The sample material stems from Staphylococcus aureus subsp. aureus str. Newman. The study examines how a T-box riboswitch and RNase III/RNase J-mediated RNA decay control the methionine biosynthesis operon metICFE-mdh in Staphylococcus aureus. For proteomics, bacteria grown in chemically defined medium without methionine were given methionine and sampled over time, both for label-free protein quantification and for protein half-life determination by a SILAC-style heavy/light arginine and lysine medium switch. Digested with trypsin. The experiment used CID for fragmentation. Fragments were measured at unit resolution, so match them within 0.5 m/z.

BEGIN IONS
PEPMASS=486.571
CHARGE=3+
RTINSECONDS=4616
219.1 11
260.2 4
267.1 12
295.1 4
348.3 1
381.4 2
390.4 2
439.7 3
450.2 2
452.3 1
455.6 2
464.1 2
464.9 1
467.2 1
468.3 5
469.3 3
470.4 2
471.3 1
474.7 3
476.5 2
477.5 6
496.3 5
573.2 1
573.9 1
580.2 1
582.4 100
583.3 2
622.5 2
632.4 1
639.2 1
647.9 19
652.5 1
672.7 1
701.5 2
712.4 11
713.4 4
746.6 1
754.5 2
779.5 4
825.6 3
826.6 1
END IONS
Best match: YMGDLVFNHPEK(+8.01) [high, 99%]
Modified residues: a heavy SILAC label on K12
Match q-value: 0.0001
Species: Staphylococcus aureus
Neutral mass: 1456.691 Da
Assignments:
- y(10)++, 582.4
- y(11)++, 647.9
- a(2) or y(2)-NH3, 267.1
- y(8)++, 496.3
- y(6), 779.5
- b(2), 295.1
- y(7)++, 439.7
- y(3), 381.4